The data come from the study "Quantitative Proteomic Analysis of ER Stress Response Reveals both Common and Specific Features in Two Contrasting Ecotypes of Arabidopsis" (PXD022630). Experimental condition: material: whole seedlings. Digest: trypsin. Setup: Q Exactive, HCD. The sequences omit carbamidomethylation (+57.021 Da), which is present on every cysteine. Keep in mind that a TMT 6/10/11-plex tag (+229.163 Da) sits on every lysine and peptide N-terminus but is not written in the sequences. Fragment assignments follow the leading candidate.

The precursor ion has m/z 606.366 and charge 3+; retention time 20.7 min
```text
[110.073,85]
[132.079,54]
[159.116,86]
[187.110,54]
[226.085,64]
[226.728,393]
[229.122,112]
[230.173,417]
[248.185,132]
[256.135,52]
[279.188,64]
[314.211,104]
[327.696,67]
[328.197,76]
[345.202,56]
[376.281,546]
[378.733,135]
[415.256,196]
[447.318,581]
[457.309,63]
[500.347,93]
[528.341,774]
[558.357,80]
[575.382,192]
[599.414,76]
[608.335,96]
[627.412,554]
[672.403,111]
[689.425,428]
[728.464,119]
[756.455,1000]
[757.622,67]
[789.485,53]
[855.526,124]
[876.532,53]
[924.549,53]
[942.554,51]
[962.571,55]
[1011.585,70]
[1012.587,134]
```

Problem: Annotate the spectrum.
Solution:
- 376.281: y(1)
- 447.318: y(2)
- 575.382: y(3)
- 689.425: y(4)
- 415.256: b(3)
- 528.341: b(4)
- 627.412: b(5)
- 756.455: b(6)
- 855.526: b(7)
- 942.554: b(8)
- 558.357: y(3)-17
- 672.403: y(4)-17
- 924.549: b(8)-18
- 1011.585: b(9)-18
- 500.347: a(4)
- 599.414: a(5)
- 728.464: a(6)
- 159.116: int. VS-28
- 187.110: int. VS
- 229.122: int. VE
- 328.197: int. VEV
- 230.173: intact tag

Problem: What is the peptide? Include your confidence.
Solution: GGAIVEVSSVNQAK
Certainty: 0.99